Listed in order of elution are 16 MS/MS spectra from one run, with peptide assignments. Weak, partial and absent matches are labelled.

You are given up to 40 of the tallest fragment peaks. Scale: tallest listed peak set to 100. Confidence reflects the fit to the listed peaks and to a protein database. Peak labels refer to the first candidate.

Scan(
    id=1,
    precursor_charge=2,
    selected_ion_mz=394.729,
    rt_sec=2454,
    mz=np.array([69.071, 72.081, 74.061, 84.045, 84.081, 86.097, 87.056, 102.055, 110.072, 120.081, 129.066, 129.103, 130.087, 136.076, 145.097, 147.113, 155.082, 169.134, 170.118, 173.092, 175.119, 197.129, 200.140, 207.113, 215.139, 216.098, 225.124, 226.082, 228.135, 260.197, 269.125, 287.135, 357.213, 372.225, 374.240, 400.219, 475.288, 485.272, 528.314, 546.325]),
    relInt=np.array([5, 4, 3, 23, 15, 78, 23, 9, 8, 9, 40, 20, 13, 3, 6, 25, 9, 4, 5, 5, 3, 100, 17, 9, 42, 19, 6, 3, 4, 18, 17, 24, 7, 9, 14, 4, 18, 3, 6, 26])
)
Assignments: 74.061 = immonium T; 84.045 = immonium E-H2O; 84.081 = immonium K-NH3; 86.097 = immonium L/I; 87.056 = immonium N; 102.055 = a1+; 129.103 = y1-H2O+; 130.087 = y1-NH3+; 147.113 = y1+; 215.139 = a2+; 225.124 = b2-H2O+; 260.197 = y2+; 269.125 = ATN-H2O internal; 287.135 = ATN internal; 357.213 = y3-NH3+; 374.240 = y3+; 400.219 = IATN internal; 475.288 = y4+; 528.314 = y5-H2O+; 546.325 = y5+
Match: EIATNIK
ID confidence: 95%

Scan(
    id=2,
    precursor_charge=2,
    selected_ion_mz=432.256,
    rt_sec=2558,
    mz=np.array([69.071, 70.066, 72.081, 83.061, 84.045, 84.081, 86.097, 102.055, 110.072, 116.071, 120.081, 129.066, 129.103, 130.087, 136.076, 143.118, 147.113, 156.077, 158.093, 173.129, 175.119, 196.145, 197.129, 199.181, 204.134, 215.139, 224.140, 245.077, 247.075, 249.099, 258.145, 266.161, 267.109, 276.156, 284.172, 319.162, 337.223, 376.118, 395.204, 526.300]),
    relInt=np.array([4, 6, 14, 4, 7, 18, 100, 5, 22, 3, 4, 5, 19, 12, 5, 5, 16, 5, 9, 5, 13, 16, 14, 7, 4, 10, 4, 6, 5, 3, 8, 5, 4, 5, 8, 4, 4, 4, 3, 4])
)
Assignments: 84.045 = a1+; 84.081 = immonium K-NH3; 86.097 = immonium L/I; 102.055 = immonium E; 110.072 = immonium H; 129.103 = y1-H2O+; 130.087 = y1-NH3+; 147.113 = y1+; 197.129 = a2+; 249.099 = EH-H2O internal; 266.161 = y2-H2O+; 267.109 = EH internal; 284.172 = y2+; 395.204 = y3-H2O+; 526.300 = y4+
Match: [Gln->pyro-Glu]-QILLEHK
ID confidence: 35%
Next best: something unlisted 65%

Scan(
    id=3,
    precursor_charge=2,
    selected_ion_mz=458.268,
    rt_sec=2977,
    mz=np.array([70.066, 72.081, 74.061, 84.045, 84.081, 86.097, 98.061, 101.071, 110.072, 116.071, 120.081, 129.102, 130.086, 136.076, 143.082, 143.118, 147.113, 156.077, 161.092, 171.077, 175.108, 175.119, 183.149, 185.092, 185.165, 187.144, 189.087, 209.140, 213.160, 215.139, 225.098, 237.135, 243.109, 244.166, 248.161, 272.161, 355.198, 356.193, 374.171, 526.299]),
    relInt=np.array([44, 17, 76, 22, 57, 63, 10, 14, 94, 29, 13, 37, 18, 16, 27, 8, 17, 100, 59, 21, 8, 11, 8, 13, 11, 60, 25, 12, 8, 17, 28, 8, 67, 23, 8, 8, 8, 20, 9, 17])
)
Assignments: 70.066 = immonium P; 84.045 = immonium E-H2O; 84.081 = immonium K-NH3; 86.097 = immonium L/I; 120.081 = immonium F; 129.102 = y1-H2O+; 130.086 = y1-NH3+; 147.113 = y1+; 244.166 = y2+; 355.198 = y3-H2O+; 526.299 = b5-NH3+
Match: KGIPFEPK
ID confidence: 30%
Next best: something unlisted 70%

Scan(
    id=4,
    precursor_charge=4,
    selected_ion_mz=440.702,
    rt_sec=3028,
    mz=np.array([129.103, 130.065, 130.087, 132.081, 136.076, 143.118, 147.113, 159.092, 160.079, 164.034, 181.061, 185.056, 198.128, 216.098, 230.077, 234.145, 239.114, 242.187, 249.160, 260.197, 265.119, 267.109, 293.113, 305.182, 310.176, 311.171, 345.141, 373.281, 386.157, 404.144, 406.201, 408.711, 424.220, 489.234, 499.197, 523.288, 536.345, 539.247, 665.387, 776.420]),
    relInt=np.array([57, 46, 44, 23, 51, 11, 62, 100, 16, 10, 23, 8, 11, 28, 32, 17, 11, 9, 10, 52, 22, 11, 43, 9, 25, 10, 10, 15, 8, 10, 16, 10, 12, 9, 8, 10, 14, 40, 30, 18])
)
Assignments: none
Match: none found

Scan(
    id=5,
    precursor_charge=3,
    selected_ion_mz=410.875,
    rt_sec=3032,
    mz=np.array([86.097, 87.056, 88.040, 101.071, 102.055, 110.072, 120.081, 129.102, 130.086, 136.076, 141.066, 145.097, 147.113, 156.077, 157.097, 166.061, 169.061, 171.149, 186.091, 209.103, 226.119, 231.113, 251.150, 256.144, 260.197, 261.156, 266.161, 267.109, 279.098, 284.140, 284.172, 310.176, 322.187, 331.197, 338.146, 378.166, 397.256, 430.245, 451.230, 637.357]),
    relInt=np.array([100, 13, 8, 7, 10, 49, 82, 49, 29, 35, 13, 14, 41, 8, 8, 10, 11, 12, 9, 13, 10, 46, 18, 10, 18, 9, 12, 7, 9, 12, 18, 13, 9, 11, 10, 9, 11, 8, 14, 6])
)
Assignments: none
Match: no reliable match

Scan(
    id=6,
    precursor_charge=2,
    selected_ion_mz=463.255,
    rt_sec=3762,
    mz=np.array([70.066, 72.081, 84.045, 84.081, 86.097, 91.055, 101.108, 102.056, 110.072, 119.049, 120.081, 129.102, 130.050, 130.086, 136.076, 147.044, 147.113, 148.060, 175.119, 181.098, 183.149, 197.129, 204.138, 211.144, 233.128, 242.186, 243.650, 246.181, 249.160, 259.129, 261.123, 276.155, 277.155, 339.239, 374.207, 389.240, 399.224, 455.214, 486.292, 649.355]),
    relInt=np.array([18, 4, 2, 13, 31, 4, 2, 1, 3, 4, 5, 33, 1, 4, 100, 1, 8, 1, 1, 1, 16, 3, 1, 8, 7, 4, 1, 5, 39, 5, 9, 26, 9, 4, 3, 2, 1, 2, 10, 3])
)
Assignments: 70.066 = immonium P; 84.045 = immonium E-H2O; 84.081 = immonium K-NH3; 86.097 = immonium L/I; 101.108 = immonium K; 102.056 = immonium E; 130.050 = y1-H2O+; 136.076 = immonium Y; 148.060 = y1+; 183.149 = PI-CO internal; 211.144 = PI internal; 233.128 = YP-CO internal; 242.186 = IK internal; 243.650 = y4++; 249.160 = a2+; 259.129 = y2-NH3+; 261.123 = YP internal; 276.155 = y2+; 277.155 = b2+; 339.239 = PIK internal; 374.207 = LYP internal; 389.240 = y3+; 486.292 = y4+; 649.355 = y5+
Match: YLYPIKE
ID confidence: 80%
Next best: something unlisted 20%

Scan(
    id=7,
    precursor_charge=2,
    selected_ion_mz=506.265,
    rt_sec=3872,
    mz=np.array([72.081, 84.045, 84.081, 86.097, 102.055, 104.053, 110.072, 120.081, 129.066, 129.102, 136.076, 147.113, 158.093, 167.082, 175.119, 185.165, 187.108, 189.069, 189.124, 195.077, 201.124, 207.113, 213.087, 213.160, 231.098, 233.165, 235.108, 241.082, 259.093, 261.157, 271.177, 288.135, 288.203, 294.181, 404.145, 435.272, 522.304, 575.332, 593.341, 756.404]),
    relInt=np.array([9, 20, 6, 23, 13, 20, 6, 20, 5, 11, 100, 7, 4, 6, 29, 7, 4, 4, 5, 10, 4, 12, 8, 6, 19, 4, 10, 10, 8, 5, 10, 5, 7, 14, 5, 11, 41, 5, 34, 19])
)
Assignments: none
Match: none found

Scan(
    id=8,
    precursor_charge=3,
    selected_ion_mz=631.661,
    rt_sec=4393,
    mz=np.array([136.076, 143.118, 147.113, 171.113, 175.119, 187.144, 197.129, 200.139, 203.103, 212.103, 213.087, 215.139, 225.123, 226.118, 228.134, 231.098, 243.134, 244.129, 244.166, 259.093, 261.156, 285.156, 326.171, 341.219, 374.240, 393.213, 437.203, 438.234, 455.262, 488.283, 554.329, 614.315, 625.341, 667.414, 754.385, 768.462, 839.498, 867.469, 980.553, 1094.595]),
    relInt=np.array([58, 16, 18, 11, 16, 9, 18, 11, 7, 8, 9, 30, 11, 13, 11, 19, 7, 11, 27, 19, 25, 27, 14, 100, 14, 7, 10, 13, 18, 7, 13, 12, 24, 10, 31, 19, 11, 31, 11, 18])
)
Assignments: 147.113 = y1+; 200.139 = a2+; 228.134 = b2+; 341.219 = b3+; 438.234 = b4-NH3+; 455.262 = b4+
Match: VQLNNETNNVGIRM[Oxidation]FK
ID confidence: 40%
Next best: NLQKTETREVEEAFAK 10%; something unlisted 50%

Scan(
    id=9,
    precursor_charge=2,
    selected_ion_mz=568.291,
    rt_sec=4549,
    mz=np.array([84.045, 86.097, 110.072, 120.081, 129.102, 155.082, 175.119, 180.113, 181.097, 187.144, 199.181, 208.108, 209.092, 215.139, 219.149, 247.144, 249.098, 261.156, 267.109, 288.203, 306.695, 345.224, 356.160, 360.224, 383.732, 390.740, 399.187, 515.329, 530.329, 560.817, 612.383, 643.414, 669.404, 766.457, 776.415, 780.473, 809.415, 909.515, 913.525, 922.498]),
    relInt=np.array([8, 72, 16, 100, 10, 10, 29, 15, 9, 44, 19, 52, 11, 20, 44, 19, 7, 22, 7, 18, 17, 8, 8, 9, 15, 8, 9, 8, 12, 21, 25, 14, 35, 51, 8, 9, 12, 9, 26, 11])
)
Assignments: none
Match: unassigned

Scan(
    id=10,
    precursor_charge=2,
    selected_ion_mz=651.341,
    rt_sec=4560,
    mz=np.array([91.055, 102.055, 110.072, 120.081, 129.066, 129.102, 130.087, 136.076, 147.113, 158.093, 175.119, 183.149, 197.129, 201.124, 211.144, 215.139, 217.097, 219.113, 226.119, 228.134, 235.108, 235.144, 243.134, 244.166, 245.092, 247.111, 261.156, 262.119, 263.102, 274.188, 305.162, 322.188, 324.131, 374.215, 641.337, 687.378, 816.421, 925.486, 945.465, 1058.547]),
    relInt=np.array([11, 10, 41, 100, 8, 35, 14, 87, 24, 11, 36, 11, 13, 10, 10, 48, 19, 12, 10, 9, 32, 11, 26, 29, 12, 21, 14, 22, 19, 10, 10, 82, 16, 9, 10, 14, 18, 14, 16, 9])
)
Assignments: none
Match: no reliable match
Several fragments fit a peptide of similar m/z: EIIEEALEQAR (2+), giving 175.119 = y1+; 243.134 = b2+; 374.215 = y3+; 687.378 = y6+; 816.421 = y7+; 945.465 = y8+; 1058.547 = y9+

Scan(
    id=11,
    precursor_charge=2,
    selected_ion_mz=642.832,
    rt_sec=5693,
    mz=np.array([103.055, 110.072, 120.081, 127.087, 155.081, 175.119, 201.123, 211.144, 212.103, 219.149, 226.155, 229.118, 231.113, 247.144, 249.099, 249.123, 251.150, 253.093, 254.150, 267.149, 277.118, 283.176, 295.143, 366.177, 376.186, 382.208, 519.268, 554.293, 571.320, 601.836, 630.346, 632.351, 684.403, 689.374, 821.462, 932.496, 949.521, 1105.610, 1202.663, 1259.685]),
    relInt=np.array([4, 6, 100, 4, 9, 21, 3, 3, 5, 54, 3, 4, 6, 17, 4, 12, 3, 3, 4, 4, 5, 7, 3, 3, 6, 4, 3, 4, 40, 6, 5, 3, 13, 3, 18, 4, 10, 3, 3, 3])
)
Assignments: none
Match: unknown
Several fragments fit a peptide of similar m/z: FVEFFGPGVQHLPLADR (3+), giving 175.119 = y1+; 247.144 = b2+; 376.186 = b3+; 571.320 = y5+; 684.403 = y6+; 821.462 = y7+; 949.521 = y8+; 1105.610 = y10+; 1202.663 = y11+; 1259.685 = y12+

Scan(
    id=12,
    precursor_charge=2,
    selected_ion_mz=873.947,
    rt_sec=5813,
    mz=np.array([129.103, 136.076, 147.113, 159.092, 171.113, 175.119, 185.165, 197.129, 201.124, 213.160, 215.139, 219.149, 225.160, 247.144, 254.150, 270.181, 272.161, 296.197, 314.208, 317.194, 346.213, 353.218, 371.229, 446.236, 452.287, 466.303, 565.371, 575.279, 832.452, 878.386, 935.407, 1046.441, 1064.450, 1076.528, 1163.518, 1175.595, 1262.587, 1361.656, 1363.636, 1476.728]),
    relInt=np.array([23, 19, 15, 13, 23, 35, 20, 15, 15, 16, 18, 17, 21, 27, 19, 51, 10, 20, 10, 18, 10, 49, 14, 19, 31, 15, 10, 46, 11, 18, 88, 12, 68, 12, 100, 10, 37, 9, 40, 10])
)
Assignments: none
Match: no peptide assigned
Several fragments fit a peptide of similar m/z: IGVLTVVEGSTDEEAAR (2+), giving 171.113 = b2+; 175.119 = y1+; 270.181 = b3+; 317.194 = y3+; 446.236 = y4+; 575.279 = y5+; 878.386 = y8+; 935.407 = y9+; 1064.450 = y10+; 1163.518 = y11+; 1262.587 = y12+; 1363.636 = y13+

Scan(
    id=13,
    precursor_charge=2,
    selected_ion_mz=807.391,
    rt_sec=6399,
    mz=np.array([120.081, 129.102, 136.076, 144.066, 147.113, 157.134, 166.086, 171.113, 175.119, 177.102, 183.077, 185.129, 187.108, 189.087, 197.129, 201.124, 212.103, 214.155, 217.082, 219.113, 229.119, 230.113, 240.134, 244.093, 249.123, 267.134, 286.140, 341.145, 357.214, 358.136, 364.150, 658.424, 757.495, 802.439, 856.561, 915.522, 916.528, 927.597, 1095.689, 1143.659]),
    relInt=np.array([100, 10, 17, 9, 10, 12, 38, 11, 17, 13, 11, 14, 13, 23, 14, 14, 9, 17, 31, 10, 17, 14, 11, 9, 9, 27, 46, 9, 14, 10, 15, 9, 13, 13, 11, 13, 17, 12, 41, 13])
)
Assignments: none
Match: unknown

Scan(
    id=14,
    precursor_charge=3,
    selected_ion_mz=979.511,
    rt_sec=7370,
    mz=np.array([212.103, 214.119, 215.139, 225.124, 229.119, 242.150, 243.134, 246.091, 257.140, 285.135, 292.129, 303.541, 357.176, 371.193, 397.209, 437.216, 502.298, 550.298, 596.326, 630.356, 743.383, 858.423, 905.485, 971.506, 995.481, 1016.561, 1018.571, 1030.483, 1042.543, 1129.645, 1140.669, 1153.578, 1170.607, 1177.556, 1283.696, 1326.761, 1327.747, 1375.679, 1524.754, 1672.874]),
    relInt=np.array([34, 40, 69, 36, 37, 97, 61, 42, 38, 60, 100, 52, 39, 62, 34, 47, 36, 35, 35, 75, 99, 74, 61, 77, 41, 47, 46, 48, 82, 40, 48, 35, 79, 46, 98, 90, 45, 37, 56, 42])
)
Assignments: none
Match: unassigned

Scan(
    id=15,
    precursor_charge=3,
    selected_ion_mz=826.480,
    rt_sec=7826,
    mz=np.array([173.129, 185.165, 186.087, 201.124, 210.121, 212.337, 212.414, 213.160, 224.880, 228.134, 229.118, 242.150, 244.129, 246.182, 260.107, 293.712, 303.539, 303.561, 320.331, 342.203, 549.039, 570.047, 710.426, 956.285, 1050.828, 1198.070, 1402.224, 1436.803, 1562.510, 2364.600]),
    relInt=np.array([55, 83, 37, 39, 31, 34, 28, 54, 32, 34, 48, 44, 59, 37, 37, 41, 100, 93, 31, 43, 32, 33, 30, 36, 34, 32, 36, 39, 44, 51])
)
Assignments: none
Match: no confident match

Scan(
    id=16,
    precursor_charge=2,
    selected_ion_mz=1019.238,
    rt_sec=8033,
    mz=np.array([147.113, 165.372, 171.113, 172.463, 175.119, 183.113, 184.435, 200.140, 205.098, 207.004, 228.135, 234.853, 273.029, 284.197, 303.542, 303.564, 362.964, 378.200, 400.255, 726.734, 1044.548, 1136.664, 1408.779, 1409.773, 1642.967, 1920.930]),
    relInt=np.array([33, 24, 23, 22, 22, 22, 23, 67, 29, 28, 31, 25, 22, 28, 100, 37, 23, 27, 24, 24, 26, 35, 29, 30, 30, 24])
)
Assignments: none
Match: none found

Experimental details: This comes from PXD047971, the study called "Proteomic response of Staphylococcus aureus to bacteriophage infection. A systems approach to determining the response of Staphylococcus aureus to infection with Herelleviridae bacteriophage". Species: Staphylococcus aureus. Enzyme used for proteolysis: trypsin. Mass spectrometer used: Q Exactive HF.